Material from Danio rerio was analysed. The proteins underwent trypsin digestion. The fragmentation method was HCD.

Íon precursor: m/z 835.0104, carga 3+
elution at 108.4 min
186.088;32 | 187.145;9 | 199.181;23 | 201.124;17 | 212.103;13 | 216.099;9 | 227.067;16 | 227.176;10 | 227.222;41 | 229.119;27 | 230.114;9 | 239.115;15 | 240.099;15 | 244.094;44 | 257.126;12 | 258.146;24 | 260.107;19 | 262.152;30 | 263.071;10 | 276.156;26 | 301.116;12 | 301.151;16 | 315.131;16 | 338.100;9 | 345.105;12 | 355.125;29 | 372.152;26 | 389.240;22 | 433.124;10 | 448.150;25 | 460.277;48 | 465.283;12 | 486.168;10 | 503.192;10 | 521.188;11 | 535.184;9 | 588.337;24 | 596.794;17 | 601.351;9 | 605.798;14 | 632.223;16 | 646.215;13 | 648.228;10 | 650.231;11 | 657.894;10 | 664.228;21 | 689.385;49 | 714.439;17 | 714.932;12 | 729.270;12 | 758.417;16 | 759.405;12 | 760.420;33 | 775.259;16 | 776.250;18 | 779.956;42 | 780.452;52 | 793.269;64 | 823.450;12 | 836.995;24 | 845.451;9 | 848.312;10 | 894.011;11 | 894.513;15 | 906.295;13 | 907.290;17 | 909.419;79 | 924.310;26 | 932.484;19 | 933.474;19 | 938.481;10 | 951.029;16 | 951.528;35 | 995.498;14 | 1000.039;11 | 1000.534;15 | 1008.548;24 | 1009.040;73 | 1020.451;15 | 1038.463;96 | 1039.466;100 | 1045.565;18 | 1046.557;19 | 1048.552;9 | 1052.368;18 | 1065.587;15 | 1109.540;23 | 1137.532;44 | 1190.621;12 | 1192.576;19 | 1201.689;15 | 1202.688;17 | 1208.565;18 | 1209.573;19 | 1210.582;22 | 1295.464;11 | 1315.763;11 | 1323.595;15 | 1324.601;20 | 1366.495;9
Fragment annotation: y2 = 276.156, y3 = 389.240, y4 = 460.277, y5 = 588.337, y6 = 689.385, y7 = 760.420, y8 = 909.419, y9 = 1038.463, y10 = 1137.532, y11 = 1208.565, y12 = 1323.595, b2 = 186.088, b3 = 301.116, b4 = 448.150, b5 = 535.184, b6 = 664.228, b7 = 793.269, b8 = 924.310, b9 = 1052.368, b11 = 1295.464, b12 = 1366.495, y2-H2O = 258.146, y9-H2O = 1020.451, b6-H2O = 646.215, b7-CH4SO = 729.270, b7-H2O = 775.259, b7-NH3 = 776.250, b8-H2O = 906.295, b8-NH3 = 907.290, internal ATQ = 301.151, internal QDA = 315.131, internal QQD = 372.152, internal MQQD = 503.192, y9 13C = 1039.466, y11 13C = 1209.573, y11 13C2 = 1210.582, y12 13C = 1324.601
What it could be: {"NADM[+15.9949]SEEMQQDAVEC[+45.9877]ATQALEK": 0.90}
Taxon: Danio rerio
Precursor neutral mass: 2502.009 Da